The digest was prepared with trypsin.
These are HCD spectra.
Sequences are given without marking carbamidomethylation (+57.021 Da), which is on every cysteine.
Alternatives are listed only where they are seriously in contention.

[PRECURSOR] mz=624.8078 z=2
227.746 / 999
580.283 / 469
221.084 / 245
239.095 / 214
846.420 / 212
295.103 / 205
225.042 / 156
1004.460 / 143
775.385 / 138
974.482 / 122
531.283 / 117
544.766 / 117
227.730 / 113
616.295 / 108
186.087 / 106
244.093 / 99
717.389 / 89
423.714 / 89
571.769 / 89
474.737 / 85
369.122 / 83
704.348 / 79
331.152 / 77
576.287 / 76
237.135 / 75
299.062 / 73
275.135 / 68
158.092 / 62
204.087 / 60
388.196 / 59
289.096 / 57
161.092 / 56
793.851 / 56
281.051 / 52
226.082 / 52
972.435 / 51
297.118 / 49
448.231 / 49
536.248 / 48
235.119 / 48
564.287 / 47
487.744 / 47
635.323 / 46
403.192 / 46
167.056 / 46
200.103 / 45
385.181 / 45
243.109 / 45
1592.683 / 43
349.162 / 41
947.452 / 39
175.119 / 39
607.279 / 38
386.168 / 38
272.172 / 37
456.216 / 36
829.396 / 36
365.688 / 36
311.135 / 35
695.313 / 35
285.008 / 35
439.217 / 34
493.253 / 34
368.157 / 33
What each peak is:
580.283  b11++
846.420  b8
775.385  b7
974.482  b9
544.766  b10++
616.295  precursor-NH3++
423.714  b8++
571.769  b11-NH3++
704.348  b6
331.152  b3-H2O
576.287  b5
275.135  y3
388.196  b7++
161.092  y2
448.231  b4
536.248  b10-NH3++
487.744  b9++
403.192  y4
385.181  y4-H2O
349.162  b3
386.168  y4-NH3
829.396  b8-NH3
493.253  internal-HVQQ
Candidate sequences:
1. NPHVQQAAQNAA [confident, 99%]
Modified residues: none; Calculated mass: 1247.6007 Da; Explained intensity: 35%; Bond coverage: 9 of 11; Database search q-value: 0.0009; Order taken from the database: N1-H3